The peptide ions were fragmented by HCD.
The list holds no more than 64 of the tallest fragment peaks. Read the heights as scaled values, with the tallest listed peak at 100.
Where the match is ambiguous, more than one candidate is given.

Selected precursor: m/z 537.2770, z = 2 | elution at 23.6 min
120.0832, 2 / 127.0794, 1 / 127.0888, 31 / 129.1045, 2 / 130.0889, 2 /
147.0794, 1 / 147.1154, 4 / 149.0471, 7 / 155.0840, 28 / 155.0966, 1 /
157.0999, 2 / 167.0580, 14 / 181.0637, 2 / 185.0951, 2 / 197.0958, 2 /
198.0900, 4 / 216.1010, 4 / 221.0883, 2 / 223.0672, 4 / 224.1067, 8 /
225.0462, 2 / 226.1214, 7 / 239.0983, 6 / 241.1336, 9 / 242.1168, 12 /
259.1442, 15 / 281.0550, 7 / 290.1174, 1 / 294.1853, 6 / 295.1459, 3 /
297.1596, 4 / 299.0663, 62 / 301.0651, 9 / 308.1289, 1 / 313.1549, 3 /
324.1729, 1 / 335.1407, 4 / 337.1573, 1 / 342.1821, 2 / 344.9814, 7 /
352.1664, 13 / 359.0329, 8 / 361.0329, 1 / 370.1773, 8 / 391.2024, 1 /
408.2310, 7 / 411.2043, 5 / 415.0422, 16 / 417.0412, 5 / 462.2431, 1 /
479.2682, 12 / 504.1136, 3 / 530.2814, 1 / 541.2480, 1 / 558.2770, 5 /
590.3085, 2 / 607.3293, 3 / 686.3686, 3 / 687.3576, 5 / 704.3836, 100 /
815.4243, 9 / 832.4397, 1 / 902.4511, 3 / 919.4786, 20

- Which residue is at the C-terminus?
  Lysine, written K.

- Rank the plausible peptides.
  GPSQPQANFK
How sure: confident, 99%
Next best: none in contention

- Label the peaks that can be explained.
  imm F at 120.0832, a2 at 127.0888, y1-18 at 129.1045, y1-17 at 130.0889, y1 at 147.1154, b2 at 155.0840, int(PS-28) at 157.0999, int(PS) at 185.0951, int(SQ-18) at 198.0900, int(SQ) at 216.1010, b3-18 at 224.1067, int(QP) at 226.1214, b3 at 242.1168, y2 at 294.1853, int(PSQ-18) at 295.1459, int(PQA) at 297.1596, int(PSQ) at 313.1549, a4 at 342.1821, b4-18 at 352.1664, b4 at 370.1773, y3-17 at 391.2024, y3 at 408.2310, int(PQAN) at 411.2043, y4-17 at 462.2431, y4 at 479.2682, int(PQANF) at 558.2770, y5-17 at 590.3085, y5 at 607.3293, y6-17 at 687.3576, y6 at 704.3836, y7-17 at 815.4243, y7 at 832.4397, y8-17 at 902.4511, y8 at 919.4786